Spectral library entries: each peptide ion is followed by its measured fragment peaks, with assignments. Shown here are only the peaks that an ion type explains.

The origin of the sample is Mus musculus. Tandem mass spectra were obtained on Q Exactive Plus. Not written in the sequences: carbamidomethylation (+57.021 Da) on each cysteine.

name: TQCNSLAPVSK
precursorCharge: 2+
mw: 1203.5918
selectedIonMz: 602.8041
mz_array: [84.045,84.081,86.097,101.071,129.102,130.086,133.043,147.112,212.103,216.134,230.113,234.144,235.145,430.265,501.304,543.270,614.387,701.423,815.463,816.455,958.464,975.488]
intensity_array: [16,51,31,13,100,11,17,25,7,8,52,34,9,85,23,8,10,16,18,6,8,52]
ann: ["immonium Q-NH3","immonium K-NH3","immonium L/I","immonium Q","y1-H2O","y1-NH3","immonium C(cam)","y1","b2-H2O","y2-H2O","b2","y2","y2 13C","y4","y5","y10-H2O++","y6","y7","y8","y8 13C","y9-NH3","y9"]
Posterior probability: 0.99

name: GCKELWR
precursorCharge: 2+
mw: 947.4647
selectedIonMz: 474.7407
mz_array: [84.045,84.081,86.097,102.055,112.087,158.093,175.119,190.064,218.059,357.700,361.197,366.213,446.228,466.229,603.325,731.419]
intensity_array: [9,36,100,10,3,3,23,5,8,4,6,8,7,3,25,21]
ann: ["immonium E-H2O","immonium K-NH3","immonium L/I","immonium E","immonium R-NH3","y1-NH3","y1","a2","b2","y5-NH3++","y2","y5++","y6++","precursor-NH3++","y4","y5"]
Posterior probability: 0.99

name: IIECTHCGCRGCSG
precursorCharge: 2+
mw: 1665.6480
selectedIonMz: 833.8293
mz_array: [199.180,227.174,323.102,356.214,403.162,525.684,576.205,644.270,656.221,672.781,696.249,711.741,720.744,726.352,736.340,752.800,753.271,754.362,777.287,824.835,825.317,913.303,1050.363,1151.408,1311.432,1312.453,1440.481,1553.583]
intensity_array: [97,46,8,17,9,34,17,12,64,8,14,54,100,14,10,13,83,15,64,22,14,91,68,47,50,16,86,9]
ann: ["a2","b2","y3","b3","int. IEC","y9++","y10++","b10++","y11++","b11++","y6","y12-H2O++","y12++","a6","b6-H2O","b12++","y7","b6","y13++","precursor-H2O++","precursor-NH3++","y8","y9","y10","y11","y11 13C","y12","y13"]
Posterior probability: 0.99

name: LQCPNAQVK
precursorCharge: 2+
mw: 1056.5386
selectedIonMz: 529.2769
mz_array: [84.045,84.081,86.097,101.071,129.102,130.086,133.043,147.112,200.103,212.103,214.155,225.123,242.149,246.180,283.141,289.096,328.690,357.214,372.134,374.238,402.179,408.704,411.198,443.170,445.272,510.266,559.321,656.372,799.373,816.402,927.432]
intensity_array: [3,21,100,6,27,6,11,14,2,4,4,18,49,5,3,3,9,2,2,3,8,9,6,4,5,5,5,47,8,54,8]
ann: ["immonium Q-NH3","immonium K-NH3","immonium L/I","immonium Q","y1-H2O","y1-NH3","immonium C(cam)","y1","int. AQ","int. PN","a2","b2-NH3","b2","y2","int. PNA","int. QC","y6++","y3-NH3","int. CPN","y3","b3","y7++","int. PNAQ","int. CPNA","y4","int. PNAQV","y5","y6","y7-NH3","y7","y8-NH3"]
Posterior probability: 0.99

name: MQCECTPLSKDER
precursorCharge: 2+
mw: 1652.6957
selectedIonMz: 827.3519
mz_array: [133.043,175.119,232.111,243.080,260.106,289.092,290.081,304.161,419.189,420.138,450.110,547.284,549.179,553.271,634.314,697.807,752.825,753.325,761.842,818.345,844.450,945.496,1105.534,1234.571,1350.543,1394.605]
intensity_array: [9,46,7,11,46,6,15,84,10,24,11,11,13,8,29,36,11,14,9,8,100,38,48,39,26,81]
ann: ["immonium C(cam)","y1","a2","b2-NH3","b2","int. QC","int. CE","y2","y3","b3","int. CEC","y4","b4","y9++","y5","y11++","y12-H2O++","y12-NH3++","y12++","precursor-H2O++","y7","y8","y9","y10","b11","y11"]
Posterior probability: 0.99